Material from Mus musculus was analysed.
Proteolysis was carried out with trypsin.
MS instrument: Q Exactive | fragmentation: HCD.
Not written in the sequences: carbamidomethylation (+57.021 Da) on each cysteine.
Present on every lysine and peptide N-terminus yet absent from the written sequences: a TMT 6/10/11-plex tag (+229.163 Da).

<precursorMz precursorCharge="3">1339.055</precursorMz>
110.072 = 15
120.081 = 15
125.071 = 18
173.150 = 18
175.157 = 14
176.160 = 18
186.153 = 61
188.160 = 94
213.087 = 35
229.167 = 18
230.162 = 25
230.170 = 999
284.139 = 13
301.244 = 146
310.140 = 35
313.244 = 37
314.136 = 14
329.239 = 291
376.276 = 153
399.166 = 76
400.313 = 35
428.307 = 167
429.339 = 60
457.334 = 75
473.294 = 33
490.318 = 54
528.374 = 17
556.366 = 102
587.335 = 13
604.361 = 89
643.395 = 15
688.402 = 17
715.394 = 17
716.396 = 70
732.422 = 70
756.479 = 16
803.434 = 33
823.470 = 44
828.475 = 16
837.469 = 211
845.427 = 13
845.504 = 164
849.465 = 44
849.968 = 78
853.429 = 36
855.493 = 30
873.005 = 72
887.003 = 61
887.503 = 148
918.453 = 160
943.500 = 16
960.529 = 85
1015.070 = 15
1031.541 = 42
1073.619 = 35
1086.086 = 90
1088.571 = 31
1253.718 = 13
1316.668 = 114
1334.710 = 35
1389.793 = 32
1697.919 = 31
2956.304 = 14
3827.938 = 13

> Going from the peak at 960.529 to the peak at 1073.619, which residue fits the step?
The peaks are 113.090 apart, matching leucine or isoleucine (L/I) with residue mass 113.084.

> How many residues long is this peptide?
Peptide length = 29 residues.

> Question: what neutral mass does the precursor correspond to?
4014.143 Da, the result of (m/z minus 1.00728) times 3.

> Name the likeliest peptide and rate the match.
VVQCSDLGLDKVPWDFPPDTTLLDLQNNK
Chance of being right: 99%

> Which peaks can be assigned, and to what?
y1 = 376.276, y2 = 490.318, y3 = 604.361, y4 = 732.422, y5 = 845.504, y6 = 960.529, y7 = 1073.619, y13 = 1697.919, y13++ = 849.465, b1 = 329.239, b2 = 428.307, b3 = 556.366, b4 = 716.396, b5 = 803.434, b6 = 918.453, b7 = 1031.541, b8 = 1088.571, b10 = 1316.668, b11++ = 837.469, b12++ = 887.003, b15++ = 1086.086, y2-NH3 = 473.294, y3-NH3 = 587.335, y4-NH3 = 715.394, y5-NH3 = 828.475, y6-NH3 = 943.500, a1 = 301.244, a2 = 400.313, a3 = 528.374, a4 = 688.402, int. PD = 213.087, int. PW = 284.139, int. PPD = 310.140, int. PDT = 314.136, int. PWD = 399.166, int. KV-CO = 429.339, int. KV = 457.334, int. GLDK = 643.395, immonium F = 120.081, intact tag = 230.170, y13++ M+1 = 849.968

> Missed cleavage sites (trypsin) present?
1: after K11.

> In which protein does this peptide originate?
Decorin (Dcn, P28654), residues 59 to 87.

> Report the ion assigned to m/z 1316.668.
Identity of m/z 1316.668: b10 - the first 10 residues (VVQCSDLGLD), charge 1+.

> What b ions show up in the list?
b1, b2, b3, b4, b5, b6, b7, b8, b10, b11, b12 and b15.